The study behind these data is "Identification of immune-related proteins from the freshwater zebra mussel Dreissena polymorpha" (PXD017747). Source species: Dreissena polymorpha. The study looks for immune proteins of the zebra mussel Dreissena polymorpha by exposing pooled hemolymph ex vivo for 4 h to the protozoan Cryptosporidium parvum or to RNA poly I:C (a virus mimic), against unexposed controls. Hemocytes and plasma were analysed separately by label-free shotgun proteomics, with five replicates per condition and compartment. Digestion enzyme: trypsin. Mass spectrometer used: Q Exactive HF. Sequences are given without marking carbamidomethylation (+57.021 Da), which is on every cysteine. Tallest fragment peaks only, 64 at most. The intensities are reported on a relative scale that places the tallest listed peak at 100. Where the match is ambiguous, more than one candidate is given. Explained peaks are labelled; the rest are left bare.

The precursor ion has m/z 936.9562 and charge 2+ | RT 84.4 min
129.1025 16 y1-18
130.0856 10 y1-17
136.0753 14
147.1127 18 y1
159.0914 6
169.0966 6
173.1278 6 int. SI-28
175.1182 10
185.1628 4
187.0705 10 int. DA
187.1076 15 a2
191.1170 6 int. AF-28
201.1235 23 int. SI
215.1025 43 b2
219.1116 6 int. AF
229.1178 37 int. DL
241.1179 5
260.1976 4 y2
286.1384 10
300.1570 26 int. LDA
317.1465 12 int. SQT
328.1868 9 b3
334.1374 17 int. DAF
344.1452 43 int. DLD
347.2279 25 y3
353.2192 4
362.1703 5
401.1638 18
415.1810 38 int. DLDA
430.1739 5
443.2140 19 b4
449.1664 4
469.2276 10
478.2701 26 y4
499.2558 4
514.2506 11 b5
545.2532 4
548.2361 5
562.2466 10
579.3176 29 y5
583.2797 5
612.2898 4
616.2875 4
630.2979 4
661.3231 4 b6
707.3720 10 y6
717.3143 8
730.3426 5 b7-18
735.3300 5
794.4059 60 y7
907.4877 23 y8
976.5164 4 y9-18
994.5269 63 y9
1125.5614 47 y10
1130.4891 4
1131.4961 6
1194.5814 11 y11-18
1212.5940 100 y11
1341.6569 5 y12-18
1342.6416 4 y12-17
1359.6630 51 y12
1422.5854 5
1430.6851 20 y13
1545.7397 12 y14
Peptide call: VDLDAFSMSISQTMSIK
Match confidence: 99%
Modifications: none
Calculated monoisotopic mass: 1871.9009 Da
Precursor error: -1.6 ppm
Bond coverage: 15 of 16
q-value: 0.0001
Organism: Dreissena polymorpha